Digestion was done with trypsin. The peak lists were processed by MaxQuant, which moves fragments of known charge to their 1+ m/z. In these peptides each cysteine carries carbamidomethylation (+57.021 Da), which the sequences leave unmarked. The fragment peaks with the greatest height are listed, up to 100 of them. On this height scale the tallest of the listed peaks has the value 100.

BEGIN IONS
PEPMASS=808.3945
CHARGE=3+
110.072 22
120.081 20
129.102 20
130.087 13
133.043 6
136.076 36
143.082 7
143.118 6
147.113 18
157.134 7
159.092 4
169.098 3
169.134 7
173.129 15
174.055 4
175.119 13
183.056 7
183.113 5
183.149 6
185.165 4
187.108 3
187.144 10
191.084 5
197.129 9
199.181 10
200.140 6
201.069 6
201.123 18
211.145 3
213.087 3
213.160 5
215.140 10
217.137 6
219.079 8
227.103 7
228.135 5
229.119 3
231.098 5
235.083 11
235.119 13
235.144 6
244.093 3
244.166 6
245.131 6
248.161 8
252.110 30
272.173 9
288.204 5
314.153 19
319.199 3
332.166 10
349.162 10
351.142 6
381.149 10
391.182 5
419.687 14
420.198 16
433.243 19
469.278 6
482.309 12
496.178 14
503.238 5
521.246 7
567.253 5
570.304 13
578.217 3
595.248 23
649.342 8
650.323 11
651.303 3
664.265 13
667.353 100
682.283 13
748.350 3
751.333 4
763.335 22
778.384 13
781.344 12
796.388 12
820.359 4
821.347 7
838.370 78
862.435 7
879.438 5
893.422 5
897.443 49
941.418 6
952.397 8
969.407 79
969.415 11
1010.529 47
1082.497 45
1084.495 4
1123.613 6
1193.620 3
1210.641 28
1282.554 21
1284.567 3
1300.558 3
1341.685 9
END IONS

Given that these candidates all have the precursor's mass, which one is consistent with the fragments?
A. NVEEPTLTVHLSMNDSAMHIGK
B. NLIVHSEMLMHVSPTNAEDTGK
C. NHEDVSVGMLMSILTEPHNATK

Candidate C. How many b and y ions match? 1 for A, 2 for B and 24 for C.

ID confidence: confident, 99%
Peak labels: imm. H at 110.072; y1-H2O at 129.102; y1-NH3 at 130.087; y1 at 147.113; VS-H2O internal at 169.098; SI-CO internal at 173.129; SI-H2O internal at 183.113; VS internal at 187.108; LT-CO internal at 187.144; MS-CO internal at 191.084; LT-H2O internal at 197.129; MS-H2O internal at 201.069; SI internal at 201.123; TE-H2O internal at 213.087; LT internal at 215.140; ML-CO internal at 217.137; MS internal at 219.079; EP internal at 227.103; TE internal at 231.098; b2-NH3 at 235.083; PH internal at 235.119; ML internal at 245.131; y2 at 248.161; b2 at 252.110; LMS-H2O internal at 314.153; y3 at 319.199; LMS internal at 332.166; PHN internal at 349.162; b3 at 381.149; b7^2 at 391.182; b8^2 at 419.687; PHNA internal at 420.198; y4 at 433.243; b4 at 496.178; PHNAT internal at 521.246; a5 at 567.253; y5 at 570.304; b5-NH3 at 578.217; b5 at 595.248; y6-H2O at 649.342; y6-NH3 at 650.323; b6-H2O at 664.265; y6 at 667.353; b6 at 682.283; b7-H2O at 763.335; y7-H2O at 778.384; b7 at 781.344; y7 at 796.388; b8-H2O at 820.359; b8-NH3 at 821.347; b8 at 838.370; y8-H2O at 879.438; y8 at 897.443; a9 at 941.418; b9-NH3 at 952.397; b9 at 969.407; y9 at 1010.529; b10 at 1082.497; y10 at 1123.613; y11-NH3 at 1193.620; y11 at 1210.641; b12-H2O at 1282.554; b12 at 1300.558; y12 at 1341.685